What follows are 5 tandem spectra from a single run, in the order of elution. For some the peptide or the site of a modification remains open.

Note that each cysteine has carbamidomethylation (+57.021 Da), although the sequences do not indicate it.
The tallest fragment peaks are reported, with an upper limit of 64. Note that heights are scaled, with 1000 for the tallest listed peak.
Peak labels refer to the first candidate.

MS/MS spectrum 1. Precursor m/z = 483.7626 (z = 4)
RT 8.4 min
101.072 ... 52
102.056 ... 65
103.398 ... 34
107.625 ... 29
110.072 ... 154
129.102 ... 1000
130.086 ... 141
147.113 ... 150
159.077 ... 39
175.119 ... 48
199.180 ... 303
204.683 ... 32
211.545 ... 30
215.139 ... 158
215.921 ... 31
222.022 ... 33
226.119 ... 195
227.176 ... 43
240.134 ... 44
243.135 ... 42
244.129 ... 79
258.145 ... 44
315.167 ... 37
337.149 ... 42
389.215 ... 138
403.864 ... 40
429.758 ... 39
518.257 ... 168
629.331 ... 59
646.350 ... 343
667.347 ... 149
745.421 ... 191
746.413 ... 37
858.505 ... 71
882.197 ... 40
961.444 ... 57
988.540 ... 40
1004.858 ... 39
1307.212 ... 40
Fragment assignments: 147.113 [y1], 389.215 [y3], 518.257 [y4], 646.350 [y5], 745.421 [y6], 858.505 [y7], 429.758 [y7++], 667.347 [y12++], 227.176 [b2], 129.102 [y1-H2O], 130.086 [y1-NH3], 258.145 [y2-NH3], 629.331 [y5-NH3], 315.167 [y5-NH3++], 199.180 [a2], 159.077 [internal GT], 215.139 [internal LE-CO], 243.135 [internal LE], 244.129 [internal DK], 101.072 [Imm-Q], 102.056 [Imm-E]
Peptide call: ILEDKGTSTELVKENQK [99%]
PTMs: none
Theoretical neutral mass: 1931.0211 Da
Share of listed intensity explained: 77%

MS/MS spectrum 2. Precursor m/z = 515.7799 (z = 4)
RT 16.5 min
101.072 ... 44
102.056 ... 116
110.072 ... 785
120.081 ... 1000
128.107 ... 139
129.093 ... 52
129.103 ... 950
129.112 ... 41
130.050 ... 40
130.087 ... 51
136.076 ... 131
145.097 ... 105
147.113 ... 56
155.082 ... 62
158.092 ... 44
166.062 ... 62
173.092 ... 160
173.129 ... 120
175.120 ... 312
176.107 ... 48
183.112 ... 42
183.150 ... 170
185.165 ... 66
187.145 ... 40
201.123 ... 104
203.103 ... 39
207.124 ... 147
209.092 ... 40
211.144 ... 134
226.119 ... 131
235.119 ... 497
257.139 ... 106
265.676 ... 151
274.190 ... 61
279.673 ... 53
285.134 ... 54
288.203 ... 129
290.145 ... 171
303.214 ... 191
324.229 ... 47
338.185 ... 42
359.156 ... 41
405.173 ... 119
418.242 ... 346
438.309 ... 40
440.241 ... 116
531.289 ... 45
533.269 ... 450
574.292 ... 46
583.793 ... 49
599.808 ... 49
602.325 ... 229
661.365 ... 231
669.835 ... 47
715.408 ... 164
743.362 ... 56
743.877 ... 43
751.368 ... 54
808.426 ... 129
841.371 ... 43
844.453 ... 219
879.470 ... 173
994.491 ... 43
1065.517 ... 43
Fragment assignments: 147.113 [y1], 303.214 [y2], 418.242 [y3], 533.269 [y4], 661.365 [y5], 808.426 [y6], 879.470 [y7], 440.241 [y7++], 994.491 [y8], 1065.517 [y9], 583.793 [y10++], 669.835 [y12++], 743.362 [y13++], 438.309 [b4], 129.103 [y1-H2O], 130.087 [y1-NH3], 211.144 [b2-NH3], 324.229 [b3-NH3], 279.673 [b5-NH3++], 145.097 [internal TA-CO], 155.082 [internal TA-H2O], 173.092 [internal TA], 207.124 [internal PH-CO], 235.119 [internal PH], 257.139 [internal HF-CO], 285.134 [internal HF], 359.156 [internal KDD], 110.072 [Imm-H], 120.081 [Imm-F], 129.112 [Imm-R]
Peptide call: KVIPHFTATADAFKDDRK [99%]
PTMs: none
Theoretical neutral mass: 2059.0851 Da
Share of listed intensity explained: 65%

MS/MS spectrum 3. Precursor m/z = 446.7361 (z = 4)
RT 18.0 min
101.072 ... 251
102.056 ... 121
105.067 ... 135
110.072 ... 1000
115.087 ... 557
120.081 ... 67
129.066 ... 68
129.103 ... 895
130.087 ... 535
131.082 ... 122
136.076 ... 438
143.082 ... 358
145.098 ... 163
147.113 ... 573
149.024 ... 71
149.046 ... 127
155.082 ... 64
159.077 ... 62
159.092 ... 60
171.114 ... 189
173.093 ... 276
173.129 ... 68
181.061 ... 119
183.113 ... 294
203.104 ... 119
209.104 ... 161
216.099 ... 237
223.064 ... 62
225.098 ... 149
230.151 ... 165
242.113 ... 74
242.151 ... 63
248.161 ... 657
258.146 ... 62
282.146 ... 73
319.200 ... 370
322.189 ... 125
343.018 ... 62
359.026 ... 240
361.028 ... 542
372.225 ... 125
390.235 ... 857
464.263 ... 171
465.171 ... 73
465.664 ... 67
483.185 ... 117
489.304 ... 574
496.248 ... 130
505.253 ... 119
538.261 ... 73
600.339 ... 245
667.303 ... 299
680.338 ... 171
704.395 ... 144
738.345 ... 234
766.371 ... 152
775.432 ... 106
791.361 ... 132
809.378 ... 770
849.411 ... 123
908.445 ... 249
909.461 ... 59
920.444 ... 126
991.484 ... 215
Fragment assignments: 147.113 [y1], 248.161 [y2], 319.200 [y3], 390.235 [y4], 489.304 [y5], 704.395 [y7], 775.432 [y8], 143.082 [b2], 464.263 [b5], 680.338 [b7], 809.378 [b8], 908.445 [b9], 505.253 [b10++], 129.103 [y1-H2O], 130.087 [y1-NH3], 230.151 [y2-H2O], 372.225 [y4-H2O], 600.339 [y6-NH3], 991.484 [b10-H2O], 496.248 [b10-H2O++], 115.087 [a2], 131.082 [internal AS-CO], 145.098 [internal TA-CO], 155.082 [internal TA-H2O], 159.077 [internal AS], 171.114 [internal VA], 173.093 [internal TA], 209.104 [internal AH], 216.099 [internal SQ], 225.098 [internal HS], 242.151 [internal VAA], 322.189 [internal LAH], 483.185 [internal HSEE], 101.072 [Imm-Q], 102.056 [Imm-E], 110.072 [Imm-H]
Peptide call: AALAHSEEVTASQVAATK [99%]
PTMs: none
Theoretical neutral mass: 1782.9112 Da
Share of listed intensity explained: 73%

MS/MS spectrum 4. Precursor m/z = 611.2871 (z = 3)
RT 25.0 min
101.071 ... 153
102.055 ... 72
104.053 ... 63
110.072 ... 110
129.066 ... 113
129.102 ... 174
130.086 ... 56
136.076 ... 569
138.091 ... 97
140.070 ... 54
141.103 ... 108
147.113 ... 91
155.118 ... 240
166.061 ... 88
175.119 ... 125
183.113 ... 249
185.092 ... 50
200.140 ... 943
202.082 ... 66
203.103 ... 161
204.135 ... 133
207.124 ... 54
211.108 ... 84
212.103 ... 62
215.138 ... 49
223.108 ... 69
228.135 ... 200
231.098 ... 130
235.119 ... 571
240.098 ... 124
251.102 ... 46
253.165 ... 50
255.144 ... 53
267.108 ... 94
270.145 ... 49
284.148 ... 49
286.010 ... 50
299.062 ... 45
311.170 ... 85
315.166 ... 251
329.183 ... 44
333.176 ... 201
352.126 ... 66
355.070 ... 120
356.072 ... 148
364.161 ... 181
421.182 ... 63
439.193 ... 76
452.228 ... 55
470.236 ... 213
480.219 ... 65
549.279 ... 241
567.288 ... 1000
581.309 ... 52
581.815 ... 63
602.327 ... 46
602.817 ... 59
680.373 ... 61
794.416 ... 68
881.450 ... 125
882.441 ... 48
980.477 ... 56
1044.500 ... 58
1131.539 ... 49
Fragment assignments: 147.113 [y1], 204.135 [y2], 333.176 [y3], 470.236 [y4], 567.288 [y5], 284.148 [y5++], 680.373 [y6], 794.416 [y7], 881.450 [y8], 1131.539 [y10], 228.135 [b2], 329.183 [b3], 129.102 [y1-H2O], 130.086 [y1-NH3], 315.166 [y3-H2O], 452.228 [y4-H2O], 549.279 [y5-H2O], 211.108 [b2-NH3], 311.170 [b3-H2O], 200.140 [a2], 202.082 [internal SN], 203.103 [internal TE-CO], 207.124 [internal PH-CO], 215.138 [internal LT], 223.108 [internal SY-CO], 231.098 [internal TE], 235.119 [internal PH], 251.102 [internal SY], 267.108 [internal HE], 364.161 [internal PHE], 421.182 [internal PHEG], 101.071 [Imm-Q], 102.055 [Imm-E], 110.072 [Imm-H], 136.076 [Imm-Y]
Peptide call: NLTEQN[+0.9840]SYSNIPHEGK [60%] / NLTEQ[+0.9840]NSYSNIPHEGK [40%]
Positional isomers that this scan does not fully resolve.

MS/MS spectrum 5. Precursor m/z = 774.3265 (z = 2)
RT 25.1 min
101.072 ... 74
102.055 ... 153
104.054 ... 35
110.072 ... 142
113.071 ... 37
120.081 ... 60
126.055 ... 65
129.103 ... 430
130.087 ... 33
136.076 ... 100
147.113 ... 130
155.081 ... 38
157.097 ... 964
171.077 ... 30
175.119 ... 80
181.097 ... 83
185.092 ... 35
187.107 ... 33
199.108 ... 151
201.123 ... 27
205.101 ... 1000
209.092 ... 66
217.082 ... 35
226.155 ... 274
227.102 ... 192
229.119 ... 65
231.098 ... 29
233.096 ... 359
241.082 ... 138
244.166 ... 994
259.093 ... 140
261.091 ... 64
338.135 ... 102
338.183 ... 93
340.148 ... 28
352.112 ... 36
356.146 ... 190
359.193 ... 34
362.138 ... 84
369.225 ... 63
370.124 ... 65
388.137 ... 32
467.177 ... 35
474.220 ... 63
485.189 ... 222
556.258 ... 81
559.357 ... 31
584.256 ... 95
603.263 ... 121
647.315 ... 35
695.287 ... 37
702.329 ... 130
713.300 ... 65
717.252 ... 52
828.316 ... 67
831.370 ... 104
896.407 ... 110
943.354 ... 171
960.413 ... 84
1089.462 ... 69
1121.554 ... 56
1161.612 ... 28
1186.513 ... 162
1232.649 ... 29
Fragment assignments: 147.113 [y1], 244.166 [y2], 359.193 [y3], 474.220 [y4], 603.263 [y5], 702.329 [y6], 831.370 [y7], 960.413 [y8], 1089.462 [y9], 1186.513 [y10], 233.096 [b2], 362.138 [b3], 129.103 [y1-H2O], 130.087 [y1-NH3], 226.155 [y2-H2O], 828.316 [b7-H2O], 205.101 [a2], 199.108 [internal EP-CO], 201.123 [internal EV-CO], 209.092 [internal EP-H2O], 227.102 [internal EP], 229.119 [internal EV], 231.098 [internal EE-CO], 241.082 [internal EE-H2O], 259.093 [internal EE], 261.091 [internal ME], 338.135 [internal EPE-H2O], 356.146 [internal EPE], 370.124 [internal EEE-H2O], 388.137 [internal EEE], 485.189 [internal EPEE], 584.256 [internal PEEEV], 713.300 [internal PEEEVE], 102.055 [Imm-E], 104.054 [Imm-M]
Peptide call: TMEPEEEVEDDPK [99%]
PTMs: none
Theoretical neutral mass: 1546.6345 Da
Share of listed intensity explained: 69%

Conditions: The sample material stems from Homo sapiens. Proteome profiling of primary human endothelial cells and fibroblasts activated with interleukin 1-beta, fractionated into secreted, cytoplasmic and nuclear proteins and quantified label-free. This dataset holds the nuclear protein fraction of untreated (control) normal human dermal fibroblasts. Sample conditions: material: primary fibroblasts; treatment: untreated control; extract: nuclear protein fraction; method: LC-MS/MS Q Exactive, data-dependent, label-free. The proteins underwent trypsin digestion. MS/MS fragmentation: HCD.